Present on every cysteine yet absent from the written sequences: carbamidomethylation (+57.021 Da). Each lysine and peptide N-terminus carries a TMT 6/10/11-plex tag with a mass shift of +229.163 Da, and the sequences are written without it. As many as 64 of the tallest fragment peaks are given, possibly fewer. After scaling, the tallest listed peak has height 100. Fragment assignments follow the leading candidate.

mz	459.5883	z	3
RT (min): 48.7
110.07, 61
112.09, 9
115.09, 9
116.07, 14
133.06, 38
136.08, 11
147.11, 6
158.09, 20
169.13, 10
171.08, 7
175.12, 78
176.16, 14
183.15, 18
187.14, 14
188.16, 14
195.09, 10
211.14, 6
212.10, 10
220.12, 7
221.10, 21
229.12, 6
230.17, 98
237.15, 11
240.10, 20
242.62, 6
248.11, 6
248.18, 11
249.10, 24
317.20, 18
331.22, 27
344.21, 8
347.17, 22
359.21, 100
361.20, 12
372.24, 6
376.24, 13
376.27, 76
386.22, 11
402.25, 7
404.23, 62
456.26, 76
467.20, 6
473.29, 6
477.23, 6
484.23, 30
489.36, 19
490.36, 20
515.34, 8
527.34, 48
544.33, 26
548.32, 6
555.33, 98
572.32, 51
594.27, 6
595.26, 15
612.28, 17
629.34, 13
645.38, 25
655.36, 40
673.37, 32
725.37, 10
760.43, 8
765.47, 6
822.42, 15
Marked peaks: 175.12 (y1), 347.17 (y3), 484.23 (y4), 242.62 (y4²⁺), 612.28 (y5), 725.37 (y6), 822.42 (y7), 359.21 (b1), 456.26 (b2), 555.33 (b3), 765.47 (b5), 158.09 (y1-NH3), 467.20 (y4-NH3), 594.27 (y5-H2O), 595.26 (y5-NH3), 331.22 (a1), 527.34 (a3), 183.15 (int. PL-CO), 195.09 (int. HG), 211.14 (int. PL), 110.07 (imm H), 112.09 (imm R-NH3), 230.17 (intact tag)
Interpretation: EPVPLQHGDR - confident, 99%
Mods: only the fixed ones
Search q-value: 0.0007
Protein: Deubiquitinating protein VCPIP1 (VCPIP1, Q96JH7)
Species: Homo sapiens
Neutral mass: 1375.743 Da
Order not fixed by the main ion series: G8-D9

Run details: Derived from Homo sapiens. Experimental condition: strain: KKU-100; material: biliary tract cancer cells; extract: whole proteome. For digestion, trypsin was used. Mass spectrometer used: Q Exactive.